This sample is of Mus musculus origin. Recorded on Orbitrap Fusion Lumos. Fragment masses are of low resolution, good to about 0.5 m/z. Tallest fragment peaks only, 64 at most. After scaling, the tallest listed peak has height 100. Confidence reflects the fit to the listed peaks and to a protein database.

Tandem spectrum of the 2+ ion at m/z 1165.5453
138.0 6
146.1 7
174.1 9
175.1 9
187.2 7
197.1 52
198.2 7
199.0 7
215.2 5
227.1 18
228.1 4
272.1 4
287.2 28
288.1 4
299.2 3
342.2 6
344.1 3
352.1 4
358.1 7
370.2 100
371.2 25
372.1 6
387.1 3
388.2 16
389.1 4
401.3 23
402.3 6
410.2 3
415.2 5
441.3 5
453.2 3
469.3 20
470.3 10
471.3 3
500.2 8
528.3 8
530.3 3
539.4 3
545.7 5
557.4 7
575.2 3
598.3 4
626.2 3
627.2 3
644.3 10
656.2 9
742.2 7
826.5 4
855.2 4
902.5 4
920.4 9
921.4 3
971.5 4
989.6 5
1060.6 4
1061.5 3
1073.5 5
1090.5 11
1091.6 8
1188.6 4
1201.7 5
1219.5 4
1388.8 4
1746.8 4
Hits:
1. (ac)-MLTVPEMGLQGLYISSS(ph)PER | leaning, 75%
2. (ac)-MLTVPEMGLQGLYIS(ph)SSPER | doubtful, 15%
3. (ac)-MLTVPEMGLQGLYISS(ph)SPER | doubtful, 5%
The fragments leave the site open.
Precursor neutral mass: 2329.076 Da
Interpreted peaks (best match): 370.2 is b3-H2O+, 287.2 is b2+, 371.2 is b3-H2O+ isotope, 401.3 is y3+, 469.3 is b4-H2O+, 388.2 is b3+, 1090.5 is y10-H3PO4+, 644.3 is y6-H3PO4+, 920.4 is y8-H3PO4+, 174.1 is b1+, 175.1 is y1+, 1091.6 is y10-H3PO4+ isotope, 742.2 is y6+, 146.1 is a1+, 557.4 is y5-H3PO4+, 402.3 is y3+ isotope, 545.7 is y10-H3PO4++, 1746.8 is y15+, 826.5 is b7-H2O+, 389.1 is b3+ isotope, 1388.8 is y13-H3PO4+, 1188.6 is y10+, 921.4 is y8-H3PO4+ isotope